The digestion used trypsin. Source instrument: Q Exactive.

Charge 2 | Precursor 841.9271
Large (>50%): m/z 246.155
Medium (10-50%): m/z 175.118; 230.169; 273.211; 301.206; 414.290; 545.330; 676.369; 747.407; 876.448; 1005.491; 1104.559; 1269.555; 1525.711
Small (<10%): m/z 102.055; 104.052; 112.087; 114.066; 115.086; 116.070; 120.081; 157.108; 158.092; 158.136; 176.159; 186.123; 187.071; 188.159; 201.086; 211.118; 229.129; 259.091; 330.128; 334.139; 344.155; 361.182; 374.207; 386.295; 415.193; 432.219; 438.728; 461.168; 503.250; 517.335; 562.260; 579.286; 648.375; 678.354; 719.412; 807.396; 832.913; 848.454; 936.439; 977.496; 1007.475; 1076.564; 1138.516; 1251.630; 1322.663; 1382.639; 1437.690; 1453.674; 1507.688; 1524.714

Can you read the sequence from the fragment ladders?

The precursor at m/z 841.9271 with charge 2+ has a neutral mass of 1681.840 Da.

For the y series, read from the C-terminus and start from water plus a proton (19.018):
y1 175.118: +156.100 = R
y2 246.155: +71.037 = A
y3 361.182: +115.027 = D
y4 432.219: +71.037 = A
y5 579.286: +147.067 = F
y6 678.354: +99.068 = V
y7 807.396: +129.042 = E
y8 936.439: +129.043 = E
y9 1007.475: +71.036 = A
y10 1138.516: +131.041 = M
y11 1269.555: +131.039 = M
y12 1382.639: +113.084 = L/I
Mass difference, last y ion to MH+: 300.21 = A with the terminal +229.16

The b ions, taken from the N-terminus, build up from a proton (1.007):
b1 301.206: +300.199 = A with the terminal +229.16
b2 414.290: +113.084 = L/I
b3 545.330: +131.040 = M
b4 676.369: +131.039 = M
b5 747.407: +71.038 = A
b6 876.448: +129.041 = E
b7 1005.491: +129.043 = E
b8 1104.559: +99.068 = V
b9 1251.630: +147.071 = F
b10 1322.663: +71.033 = A
b11 1437.690: +115.027 = D
From: last b ion; to: whole peptide (MH+ - H2O); difference: 227.15 = a gap that fits A + R, or L/I + N, or Q + V (order open)

Match: [+229.1629]-ALMMAEEVFADAR, calculated mass 1681.837 Da. These steps cannot tell L from I.

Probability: 99%
Annotation: 175.118: y1 | 246.155: y2 | 361.182: y3 | 432.219: y4 | 579.286: y5 | 678.354: y6 | 807.396: y7 | 936.439: y8 | 1007.475: y9 | 1138.516: y10 | 1269.555: y11 | 1382.639: y12 | 301.206: b1 | 414.290: b2 | 545.330: b3 | 676.369: b4 | 747.407: b5 | 876.448: b6 | 1005.491: b7 | 1104.559: b8 | 1251.630: b9 | 1322.663: b10 | 1437.690: b11 | 157.108: y1-H2O | 158.092: y1-NH3 | 229.129: y2-NH3 | 344.155: y3-NH3 | 415.193: y4-NH3 | 562.260: y5-NH3 | 273.211: a1 | 386.295: a2 | 517.335: a3 | 648.375: a4 | 719.412: a5 | 848.454: a6 | 977.496: a7 | 1076.564: a8 | 832.913: parent-H2O++ | 187.071: int AD | 201.086: int AE | 259.091: int EE | 330.128: int AEE | 334.139: int FAD | 461.168: int MAEE | 102.055: imm. E | 104.052: imm. M | 112.087: imm. R-NH3 | 120.081: imm. F | 230.169: tag ion